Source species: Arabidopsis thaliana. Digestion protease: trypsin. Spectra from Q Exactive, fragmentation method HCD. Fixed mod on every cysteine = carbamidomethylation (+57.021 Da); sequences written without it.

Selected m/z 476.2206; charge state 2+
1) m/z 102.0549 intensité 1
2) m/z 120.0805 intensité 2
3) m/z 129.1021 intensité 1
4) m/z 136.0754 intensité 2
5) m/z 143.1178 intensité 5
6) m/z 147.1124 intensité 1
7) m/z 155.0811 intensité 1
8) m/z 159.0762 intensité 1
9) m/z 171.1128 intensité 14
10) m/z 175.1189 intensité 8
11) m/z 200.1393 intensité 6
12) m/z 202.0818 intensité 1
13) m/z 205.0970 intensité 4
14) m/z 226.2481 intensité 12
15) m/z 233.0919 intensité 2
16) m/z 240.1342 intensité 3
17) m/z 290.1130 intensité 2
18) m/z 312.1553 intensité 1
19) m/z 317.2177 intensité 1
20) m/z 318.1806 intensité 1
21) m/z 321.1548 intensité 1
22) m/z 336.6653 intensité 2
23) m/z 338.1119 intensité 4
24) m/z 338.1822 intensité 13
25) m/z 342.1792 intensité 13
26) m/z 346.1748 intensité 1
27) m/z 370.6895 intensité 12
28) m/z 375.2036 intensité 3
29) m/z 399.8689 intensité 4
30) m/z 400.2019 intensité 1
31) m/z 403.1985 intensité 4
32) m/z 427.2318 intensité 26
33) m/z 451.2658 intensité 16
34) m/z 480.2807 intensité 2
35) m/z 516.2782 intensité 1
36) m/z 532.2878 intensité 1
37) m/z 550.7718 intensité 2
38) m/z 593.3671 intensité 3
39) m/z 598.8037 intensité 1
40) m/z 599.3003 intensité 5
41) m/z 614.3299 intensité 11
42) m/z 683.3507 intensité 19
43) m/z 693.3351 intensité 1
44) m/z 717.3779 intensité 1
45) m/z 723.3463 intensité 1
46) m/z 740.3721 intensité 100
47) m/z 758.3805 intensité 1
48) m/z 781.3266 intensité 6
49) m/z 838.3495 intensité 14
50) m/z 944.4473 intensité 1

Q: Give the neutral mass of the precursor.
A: Subtract 1.00728 from the m/z and multiply the result by 2: 950.427 Da.

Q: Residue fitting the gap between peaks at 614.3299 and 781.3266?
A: Between the peaks lies a gap of 166.9967, matching serine (S) with phosphorylation, for which the residue mass is 166.9984.

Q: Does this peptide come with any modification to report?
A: Yes, it has phosphorylation on S3.

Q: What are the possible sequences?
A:
1) IGS[Phospho]YIYR - 99%

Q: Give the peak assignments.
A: 740.3721: y6-H3PO4, 427.2318: precursor-H3PO4 2+, 683.3507: y5-H3PO4, 451.2658: y3, 838.3495: y6, 171.1128: b2, 338.1822: y2, 342.1792: y5-H3PO4 2+, 370.6895: y6-H3PO4 2+, 614.3299: y4, 175.1189: y1, 781.3266: y5, 143.1178: a2, 403.1985: b4-H3PO4, 338.1119: b3, 240.1342: b3-H3PO4, 136.0754: imm(Y), 321.1548: y2-NH3, 516.2782: b5-H3PO4

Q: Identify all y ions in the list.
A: y1, y2, y3, y4, y5 and y6.